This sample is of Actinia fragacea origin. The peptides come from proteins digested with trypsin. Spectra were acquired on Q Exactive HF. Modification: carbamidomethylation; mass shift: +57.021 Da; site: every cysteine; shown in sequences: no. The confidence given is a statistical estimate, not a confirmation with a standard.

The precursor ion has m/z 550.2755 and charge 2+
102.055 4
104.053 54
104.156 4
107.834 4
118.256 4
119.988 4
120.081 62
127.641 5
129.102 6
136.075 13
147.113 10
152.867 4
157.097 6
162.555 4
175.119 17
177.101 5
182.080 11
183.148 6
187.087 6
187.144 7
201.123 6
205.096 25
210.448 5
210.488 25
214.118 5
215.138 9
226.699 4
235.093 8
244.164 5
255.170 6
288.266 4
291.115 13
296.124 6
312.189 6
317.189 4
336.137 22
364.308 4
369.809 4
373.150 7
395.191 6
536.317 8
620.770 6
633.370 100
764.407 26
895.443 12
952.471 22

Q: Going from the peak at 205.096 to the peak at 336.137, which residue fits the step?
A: A gap of 131.041 fits methionine (M), residue mass 131.040.

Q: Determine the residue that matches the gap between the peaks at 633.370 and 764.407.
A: Observed difference: 131.037. Matching residue: methionine (M). Residue mass: 131.040.

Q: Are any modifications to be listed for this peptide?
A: Modifications to report: none.

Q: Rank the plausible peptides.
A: FGMMPFTLR
Estimated confidence: 0.99

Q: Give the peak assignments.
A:
- y1, 175.12
- y4, 536.32
- y5, 633.37
- y5^2, 317.19
- y6, 764.41
- y7, 895.44
- y8, 952.47
- b2, 205.10
- b3, 336.14
- b2-H2O, 187.09
- a2, 177.10
- int TL-CO, 187.14
- int TL, 215.14
- M immonium, 104.05
- F immonium, 120.08

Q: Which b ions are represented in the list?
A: b2 and b3.

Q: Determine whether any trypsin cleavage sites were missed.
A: No site was missed.

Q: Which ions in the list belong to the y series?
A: y1, y4, y5, y6, y7 and y8.